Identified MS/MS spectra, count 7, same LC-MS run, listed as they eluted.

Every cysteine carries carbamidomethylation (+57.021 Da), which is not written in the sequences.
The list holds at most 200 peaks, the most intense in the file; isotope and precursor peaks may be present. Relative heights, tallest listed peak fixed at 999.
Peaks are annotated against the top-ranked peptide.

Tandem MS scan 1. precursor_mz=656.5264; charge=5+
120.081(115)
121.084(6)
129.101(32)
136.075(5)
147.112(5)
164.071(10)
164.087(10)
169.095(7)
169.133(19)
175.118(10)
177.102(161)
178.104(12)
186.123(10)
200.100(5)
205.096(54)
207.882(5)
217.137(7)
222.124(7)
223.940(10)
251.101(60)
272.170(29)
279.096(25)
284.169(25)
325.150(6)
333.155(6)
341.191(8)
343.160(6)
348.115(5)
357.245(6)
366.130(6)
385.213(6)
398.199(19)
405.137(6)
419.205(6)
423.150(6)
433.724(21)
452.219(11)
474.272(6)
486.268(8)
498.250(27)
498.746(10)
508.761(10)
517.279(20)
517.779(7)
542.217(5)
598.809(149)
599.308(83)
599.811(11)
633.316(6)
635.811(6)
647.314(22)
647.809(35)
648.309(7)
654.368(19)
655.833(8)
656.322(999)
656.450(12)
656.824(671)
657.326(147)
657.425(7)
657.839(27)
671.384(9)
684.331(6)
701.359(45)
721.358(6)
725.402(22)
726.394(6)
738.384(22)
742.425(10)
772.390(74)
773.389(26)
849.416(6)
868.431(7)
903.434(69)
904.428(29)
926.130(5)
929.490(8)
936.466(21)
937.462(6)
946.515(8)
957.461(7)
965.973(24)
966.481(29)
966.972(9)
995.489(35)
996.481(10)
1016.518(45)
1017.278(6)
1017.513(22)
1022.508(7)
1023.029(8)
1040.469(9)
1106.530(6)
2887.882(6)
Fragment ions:
imm. F	120.081
imm. F 13C	121.084
y1-H2O	129.101
y1	147.112
int PA	169.095
a2	177.102
a2 13C	178.104
int GK	186.123
int AQ	200.100
b2	205.096
y2	284.169
b3	333.155
int PSR	341.191
int PASS	343.160
y3	385.213
int PTAQ	398.199
y8++	452.219
y4	486.268
y9++	508.761
y6-NH3	684.331
y6	701.359
y7	772.390
y7 13C	773.389
y8	903.434
y9	1016.518
Suggested sequence: GFQPSRPTAQQEPDGKPASSPVIMASQTTHK
Confidence: 0.90
Alternative assignments: none found
Bond coverage: 10 of 30

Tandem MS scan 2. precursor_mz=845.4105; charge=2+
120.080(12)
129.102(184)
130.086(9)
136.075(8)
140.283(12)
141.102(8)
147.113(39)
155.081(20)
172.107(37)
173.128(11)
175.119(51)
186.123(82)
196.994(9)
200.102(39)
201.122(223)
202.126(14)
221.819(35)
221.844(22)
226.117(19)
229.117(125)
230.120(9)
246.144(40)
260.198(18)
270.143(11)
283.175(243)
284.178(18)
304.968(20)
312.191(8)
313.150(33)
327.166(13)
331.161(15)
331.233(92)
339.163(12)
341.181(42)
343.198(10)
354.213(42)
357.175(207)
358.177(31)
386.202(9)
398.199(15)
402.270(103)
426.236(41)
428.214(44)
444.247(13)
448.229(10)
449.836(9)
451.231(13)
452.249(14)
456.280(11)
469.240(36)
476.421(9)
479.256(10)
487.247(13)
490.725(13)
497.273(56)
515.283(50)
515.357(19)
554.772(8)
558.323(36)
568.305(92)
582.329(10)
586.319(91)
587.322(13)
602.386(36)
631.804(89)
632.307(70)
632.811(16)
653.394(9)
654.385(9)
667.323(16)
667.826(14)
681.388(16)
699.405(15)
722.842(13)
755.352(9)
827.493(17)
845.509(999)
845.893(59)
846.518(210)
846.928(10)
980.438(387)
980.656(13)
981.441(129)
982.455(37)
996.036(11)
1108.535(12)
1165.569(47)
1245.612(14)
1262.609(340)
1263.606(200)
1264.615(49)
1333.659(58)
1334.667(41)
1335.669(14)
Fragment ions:
imm. F	120.080
int PG	155.081
int QA-CO	172.107
y1	175.119
int GK	186.123
int QA	200.102
a2	201.122
a2 13C	202.126
int PQ	226.117
b2	229.117
b2 13C	230.120
int PGK	283.175
int PGK 13C	284.178
b3-H2O	339.163
int KPQ	354.213
b3	357.175
b3 13C	358.177
b4	428.214
y3	448.229
y7++	490.725
y8++	554.772
y10++	631.804
y10++ 13C	632.307
y10++ 13C2	632.811
y11++	667.323
y11++ 13C	667.826
y12-NH3++	722.842
y7	980.438
y7 13C	981.441
y8	1108.535
y9	1165.569
y10	1262.609
y10 13C	1263.606
y10 13C2	1264.615
y11	1333.659
y11 13C	1334.667
y11 13C2	1335.669
Suggested sequence: DIQAPGKPQCFCLR
Confidence: 0.99
Alternative assignments: none found
Bond coverage: 8 of 13

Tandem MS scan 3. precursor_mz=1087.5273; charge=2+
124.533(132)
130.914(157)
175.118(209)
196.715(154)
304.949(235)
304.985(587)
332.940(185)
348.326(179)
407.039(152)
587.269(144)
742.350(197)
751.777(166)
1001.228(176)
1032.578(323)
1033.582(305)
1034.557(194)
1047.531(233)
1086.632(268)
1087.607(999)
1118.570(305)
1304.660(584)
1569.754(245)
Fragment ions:
y1	175.118
b6-H2O	587.269
b7	742.350
y10	1047.531
y11	1118.570
y12	1304.660
y14	1569.754
Suggested sequence: GPSSIYHQWATGSEGTLVQR
Confidence: 0.90
Alternative assignments: none found
Bond coverage: 6 of 19

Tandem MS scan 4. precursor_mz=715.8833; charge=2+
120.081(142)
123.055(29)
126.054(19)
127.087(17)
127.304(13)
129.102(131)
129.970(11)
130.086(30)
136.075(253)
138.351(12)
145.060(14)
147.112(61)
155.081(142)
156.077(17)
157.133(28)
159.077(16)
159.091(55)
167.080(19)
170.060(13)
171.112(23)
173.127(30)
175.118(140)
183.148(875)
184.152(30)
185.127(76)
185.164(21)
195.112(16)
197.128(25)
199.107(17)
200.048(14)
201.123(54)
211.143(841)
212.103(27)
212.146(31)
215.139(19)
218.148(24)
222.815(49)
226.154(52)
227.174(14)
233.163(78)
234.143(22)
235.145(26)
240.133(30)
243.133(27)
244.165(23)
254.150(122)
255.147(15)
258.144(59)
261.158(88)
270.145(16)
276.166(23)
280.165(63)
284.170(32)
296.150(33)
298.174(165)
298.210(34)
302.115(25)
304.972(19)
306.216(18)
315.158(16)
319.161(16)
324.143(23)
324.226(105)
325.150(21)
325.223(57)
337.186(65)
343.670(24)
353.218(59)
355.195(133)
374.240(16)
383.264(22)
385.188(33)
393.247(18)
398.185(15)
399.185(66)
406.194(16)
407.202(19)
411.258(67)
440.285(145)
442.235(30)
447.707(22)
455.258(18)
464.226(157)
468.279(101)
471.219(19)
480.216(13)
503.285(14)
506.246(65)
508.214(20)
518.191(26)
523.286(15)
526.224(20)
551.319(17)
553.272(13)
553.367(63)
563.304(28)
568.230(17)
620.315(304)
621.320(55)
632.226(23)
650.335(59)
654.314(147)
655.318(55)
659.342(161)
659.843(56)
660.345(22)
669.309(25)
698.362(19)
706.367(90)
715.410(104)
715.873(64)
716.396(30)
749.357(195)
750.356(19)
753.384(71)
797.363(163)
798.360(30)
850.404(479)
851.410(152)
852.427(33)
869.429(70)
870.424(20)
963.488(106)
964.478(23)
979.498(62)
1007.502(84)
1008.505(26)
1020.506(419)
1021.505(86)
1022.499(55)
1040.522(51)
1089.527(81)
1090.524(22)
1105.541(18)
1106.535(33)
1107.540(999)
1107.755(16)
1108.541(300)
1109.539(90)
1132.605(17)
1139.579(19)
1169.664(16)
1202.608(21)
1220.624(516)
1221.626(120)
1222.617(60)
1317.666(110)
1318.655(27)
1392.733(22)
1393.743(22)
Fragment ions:
int SG	145.060
int GL	171.112
int LS-CO	173.127
y1	175.118
a2	183.148
a2 13C	184.152
int LT-H2O	197.128
int LS	201.123
b2	211.143
b2 13C	212.146
int LT	215.139
int LSG-H2O	240.133
int LSG	258.144
y2	276.166
int PLS-H2O	280.165
int PLS	298.174
b3-H2O	306.216
b3	324.226
int PLSG	355.195
a4	383.264
b4-H2O	393.247
y3	407.202
b4	411.258
a5	440.285
y4	464.226
b5	468.279
y6	620.315
y6 13C	621.320
y13-H2O++	650.335
y13++	659.342
y13++ 13C	659.843
y13++ 13C2	660.345
y7	749.357
y7 13C	750.356
y8	850.404
y8 13C	851.410
y9	963.488
y10	1020.506
y10 13C	1021.505
y11-H2O	1089.527
y11-H2O 13C	1090.524
y11	1107.540
y11 13C	1108.541
y11 13C2	1109.539
y12-H2O	1202.608
y12	1220.624
y12 13C	1221.626
y13	1317.666
Suggested sequence: LPLSGLTEGVGMTR
Confidence: 0.99
Alternative assignments: none found
Bond coverage: 12 of 13

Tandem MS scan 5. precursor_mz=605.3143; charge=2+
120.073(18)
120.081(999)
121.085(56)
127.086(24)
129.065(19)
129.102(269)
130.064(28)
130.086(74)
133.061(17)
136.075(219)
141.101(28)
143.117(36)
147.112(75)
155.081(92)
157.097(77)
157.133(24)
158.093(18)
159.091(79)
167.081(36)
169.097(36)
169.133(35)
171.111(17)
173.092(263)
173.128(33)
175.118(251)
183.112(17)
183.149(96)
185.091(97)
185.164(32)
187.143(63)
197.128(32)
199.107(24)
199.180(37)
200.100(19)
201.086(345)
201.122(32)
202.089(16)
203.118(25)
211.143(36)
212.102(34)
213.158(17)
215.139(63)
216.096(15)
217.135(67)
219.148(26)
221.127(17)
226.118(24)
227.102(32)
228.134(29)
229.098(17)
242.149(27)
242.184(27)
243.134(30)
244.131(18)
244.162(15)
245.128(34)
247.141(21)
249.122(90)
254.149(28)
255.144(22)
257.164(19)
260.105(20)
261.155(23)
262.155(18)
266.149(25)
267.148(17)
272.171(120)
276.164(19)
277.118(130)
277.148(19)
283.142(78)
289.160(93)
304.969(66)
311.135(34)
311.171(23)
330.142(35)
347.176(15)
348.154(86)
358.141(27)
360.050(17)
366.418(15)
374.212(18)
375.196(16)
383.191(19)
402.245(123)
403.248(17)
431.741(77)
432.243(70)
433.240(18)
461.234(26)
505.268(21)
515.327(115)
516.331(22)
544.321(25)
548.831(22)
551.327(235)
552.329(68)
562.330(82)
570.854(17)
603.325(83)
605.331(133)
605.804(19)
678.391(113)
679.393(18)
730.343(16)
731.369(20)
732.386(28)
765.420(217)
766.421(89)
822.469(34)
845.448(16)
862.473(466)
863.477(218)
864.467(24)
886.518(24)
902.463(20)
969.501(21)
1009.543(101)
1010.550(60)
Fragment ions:
imm. F	120.081
imm. F 13C	121.085
imm. Y	136.075
int LG-CO	143.117
int PS-CO	157.097
y1-NH3	158.093
int PS-H2O	167.081
int LG	171.111
a2	173.092
y1	175.118
int PS	185.091
b2	201.086
b2 13C	202.089
int FP-CO	217.135
int LGG	228.134
int FP	245.128
int EF-CO	249.122
int EF	277.118
y3	289.160
b3-H2O	330.142
b3	348.154
y7-H2O++	374.212
y4	402.245
y4 13C	403.248
y8++	431.741
y8++ 13C	432.243
y5	515.327
y5 13C	516.331
y6	678.391
y6 13C	679.393
y7	765.420
y7 13C	766.421
y8-NH3	845.448
y8	862.473
y8 13C	863.477
y9	1009.543
y9 13C	1010.550
Suggested sequence: AEFPSYLLGGR
Confidence: 0.99
Alternative assignments: none found
Bond coverage: 8 of 10

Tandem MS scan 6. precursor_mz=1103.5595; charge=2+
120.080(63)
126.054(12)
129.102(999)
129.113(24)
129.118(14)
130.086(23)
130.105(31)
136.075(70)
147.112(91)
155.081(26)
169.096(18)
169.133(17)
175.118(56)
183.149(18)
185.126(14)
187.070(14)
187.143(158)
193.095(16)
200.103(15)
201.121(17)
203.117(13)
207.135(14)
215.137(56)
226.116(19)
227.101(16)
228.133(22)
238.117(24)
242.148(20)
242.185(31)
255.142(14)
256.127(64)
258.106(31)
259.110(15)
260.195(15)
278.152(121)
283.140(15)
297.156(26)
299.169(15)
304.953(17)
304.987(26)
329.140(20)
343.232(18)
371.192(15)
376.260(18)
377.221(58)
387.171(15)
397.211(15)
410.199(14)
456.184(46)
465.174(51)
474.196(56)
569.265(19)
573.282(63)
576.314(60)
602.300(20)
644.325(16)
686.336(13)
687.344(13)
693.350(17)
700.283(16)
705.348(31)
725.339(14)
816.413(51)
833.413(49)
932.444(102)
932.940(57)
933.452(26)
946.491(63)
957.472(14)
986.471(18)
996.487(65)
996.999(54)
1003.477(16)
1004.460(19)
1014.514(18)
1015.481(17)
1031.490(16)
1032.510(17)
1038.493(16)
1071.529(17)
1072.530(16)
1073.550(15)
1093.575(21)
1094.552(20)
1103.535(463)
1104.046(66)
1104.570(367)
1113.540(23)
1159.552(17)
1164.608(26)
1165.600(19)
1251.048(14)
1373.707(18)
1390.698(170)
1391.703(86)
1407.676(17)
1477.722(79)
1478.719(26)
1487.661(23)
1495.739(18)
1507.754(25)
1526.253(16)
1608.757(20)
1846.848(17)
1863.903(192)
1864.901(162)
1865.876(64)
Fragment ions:
imm. F	120.080
y1-H2O	129.102
y1-NH3	130.086
y1	147.112
a2	187.143
b2	215.137
int PGT-H2O	238.117
int PGT	256.127
y2	278.152
int AQV	299.169
b3	343.232
int LQE	371.192
y3	377.221
int PGTMS	474.196
y5	576.314
y6	705.348
b8	816.413
y7	833.413
y17++	932.444
y17++ 13C	932.940
y8	946.491
y18++	996.487
y9	1093.575
p-H2O++	1094.552
b11	1113.540
y10	1164.608
b13	1373.707
y12	1390.698
y12 13C	1391.703
y13	1477.722
y13 13C	1478.719
y14	1608.757
y17-NH3	1846.848
y17	1863.903
y17 13C	1864.901
Suggested sequence: TLKPGTMSPEAFLQEAQVMK
Confidence: 0.99
Alternative assignments: none found
Bond coverage: 14 of 19

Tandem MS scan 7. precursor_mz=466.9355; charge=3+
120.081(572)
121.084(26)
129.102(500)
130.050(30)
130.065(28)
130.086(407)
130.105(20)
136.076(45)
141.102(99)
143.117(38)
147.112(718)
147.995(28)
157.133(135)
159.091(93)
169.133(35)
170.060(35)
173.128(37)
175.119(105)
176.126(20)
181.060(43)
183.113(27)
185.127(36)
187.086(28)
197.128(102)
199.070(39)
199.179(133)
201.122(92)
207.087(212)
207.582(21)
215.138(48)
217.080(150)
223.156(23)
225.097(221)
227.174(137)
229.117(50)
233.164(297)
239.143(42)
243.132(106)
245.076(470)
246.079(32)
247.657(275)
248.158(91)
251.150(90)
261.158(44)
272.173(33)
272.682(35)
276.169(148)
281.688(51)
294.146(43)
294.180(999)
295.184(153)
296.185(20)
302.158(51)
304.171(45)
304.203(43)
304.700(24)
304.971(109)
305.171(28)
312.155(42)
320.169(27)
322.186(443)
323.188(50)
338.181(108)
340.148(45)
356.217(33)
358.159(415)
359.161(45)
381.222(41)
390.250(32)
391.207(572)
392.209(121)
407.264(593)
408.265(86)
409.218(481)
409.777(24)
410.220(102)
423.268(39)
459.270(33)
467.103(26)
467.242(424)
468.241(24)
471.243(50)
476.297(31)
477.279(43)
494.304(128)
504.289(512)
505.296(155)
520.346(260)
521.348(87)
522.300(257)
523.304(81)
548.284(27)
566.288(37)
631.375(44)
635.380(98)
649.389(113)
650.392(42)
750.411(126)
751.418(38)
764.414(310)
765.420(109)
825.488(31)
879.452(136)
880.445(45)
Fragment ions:
imm. F	120.081
imm. F 13C	121.084
y1-H2O	129.102
y1-NH3	130.086
y1	147.112
a2	157.133
int SI-CO	173.128
int SI-H2O	183.113
b2	185.127
int IL-CO	199.179
int SI	201.122
int HS-H2O	207.087
int EI-CO	215.138
int DE-CO	217.080
int LH-CO	223.156
int HS	225.097
int IL	227.174
int LD	229.117
int LF-CO	233.164
int EI	243.132
int DE	245.076
int DE 13C	246.079
int LH	251.150
int LF	261.158
y2-H2O	276.169
y2	294.180
y2 13C	295.184
y2 13C2	296.185
int LHS-H2O	320.169
b3	322.186
b3 13C	323.188
int LHS	338.181
int LDE-H2O	340.148
int EIL	356.217
int LDE	358.159
int LDE 13C	359.161
a4	381.222
b4-H2O	391.207
b4-H2O 13C	392.209
y3	407.264
y3 13C	408.265
b4	409.218
b4 13C	410.220
int ILDE	471.243
a5	494.304
b5-H2O	504.289
b5-H2O 13C	505.296
y4	520.346
y4 13C	521.348
b5	522.300
b5 13C	523.304
y5-H2O	631.375
b6	635.380
y5	649.389
y5 13C	650.392
b7	750.411
b7 13C	751.418
y6	764.414
y6 13C	765.420
b8	879.452
Suggested sequence: ALHSILDEILFK
Confidence: 0.99
Alternative assignments: none found
Bond coverage: 10 of 11

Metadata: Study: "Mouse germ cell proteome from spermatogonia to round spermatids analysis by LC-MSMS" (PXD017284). Biological source: Mus musculus. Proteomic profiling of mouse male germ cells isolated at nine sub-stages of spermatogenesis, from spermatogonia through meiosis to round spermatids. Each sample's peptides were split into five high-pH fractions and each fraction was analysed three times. Recorded for this sample: material: male germ cells; fraction: fraction 4. Proteolysis: trypsin. Spectra were recorded on Q Exactive HF using HCD fragmentation.